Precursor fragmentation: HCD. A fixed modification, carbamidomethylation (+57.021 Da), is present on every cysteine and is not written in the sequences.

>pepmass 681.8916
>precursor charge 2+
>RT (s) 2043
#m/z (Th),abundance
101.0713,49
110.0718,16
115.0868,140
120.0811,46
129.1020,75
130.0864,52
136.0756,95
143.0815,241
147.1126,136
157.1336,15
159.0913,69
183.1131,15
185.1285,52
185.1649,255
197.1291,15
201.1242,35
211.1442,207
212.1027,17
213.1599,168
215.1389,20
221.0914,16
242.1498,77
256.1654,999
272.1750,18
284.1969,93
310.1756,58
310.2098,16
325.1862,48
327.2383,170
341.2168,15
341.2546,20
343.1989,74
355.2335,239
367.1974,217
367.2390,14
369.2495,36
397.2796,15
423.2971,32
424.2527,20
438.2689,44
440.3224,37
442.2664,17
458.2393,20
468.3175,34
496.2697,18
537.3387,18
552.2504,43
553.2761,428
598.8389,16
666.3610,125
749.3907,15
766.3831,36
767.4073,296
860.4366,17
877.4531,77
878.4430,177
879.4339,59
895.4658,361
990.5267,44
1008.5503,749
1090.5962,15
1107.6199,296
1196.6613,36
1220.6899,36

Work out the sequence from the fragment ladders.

Precursor: m/z 681.8916; charge: 2+; neutral mass: 1361.769 Da.

Starting from water plus a proton (19.018), the y series reads from the C-terminus:
y1 147.1126: +128.0948 = K
y2 310.1756: +163.0630 = Y
y3 367.1974: +57.0218 = G
y4 553.2761: +186.0787 = W
y5 666.3610: +113.0849 = L/I
y6 767.4073: +101.0463 = T
y7 895.4658: +128.0585 = Q
y8 1008.5503: +113.0845 = L/I
y9 1107.6199: +99.0696 = V
Last y ion to whole peptide (MH+): 255.16 = possibly R + V

b fragments, read from the N-terminus, starting with one proton (1.007):
b2 143.0815: +142.0742 = maybe A + A
b3 256.1654: +113.0839 = L/I
b4 355.2335: +99.0681 = V
b5 468.3175: +113.0840 = L/I

From these steps alone: [gap 142.0742]LVLQTLWGYK. Leu and Ile weigh the same, so both are written L.

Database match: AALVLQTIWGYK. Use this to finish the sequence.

142.0742 Da is AA, whose residues add up to 142.074.
The peptide's calculated mass is 1361.771 Da.

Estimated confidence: high
Peak assignments: [(256.1654, "b3+"), (1008.5503, "y8+"), (553.2761, "y4+"), (895.4658, "y7+"), (1107.6199, "y9+"), (767.4073, "y6+"), (185.1649, "int LV-CO"), (143.0815, "b2+"), (355.2335, "b4+"), (367.1974, "y3+"), (878.4430, "y7-NH3+"), (327.2383, "a4+"), (213.1599, "int LV"), (115.0868, "a2+"), (147.1126, "y1+"), (666.3610, "y5+"), (136.0756, "immonium Y"), (284.1969, "int ALV"), (242.1498, "int LQ"), (877.4531, "y7-H2O+"), (129.1020, "y1-H2O+"), (343.1989, "int LQT"), (159.0913, "immonium W"), (310.1756, "y2+"), (130.0864, "y1-NH3+"), (185.1285, "int AL"), (101.0713, "immonium Q"), (325.1862, "int LQT-H2O"), (440.3224, "a5+"), (468.3175, "b5+"), (215.1389, "int TI"), (458.2393, "int TIWG"), (496.2697, "y8-NH3++"), (442.2664, "int VLQT"), (221.0914, "int GY"), (197.1291, "int TI-H2O"), (157.1336, "int AL-CO"), (341.2168, "int VLQ"), (1090.5962, "y9-NH3+"), (749.3907, "y6-H2O+"), (397.2796, "int ALVL")]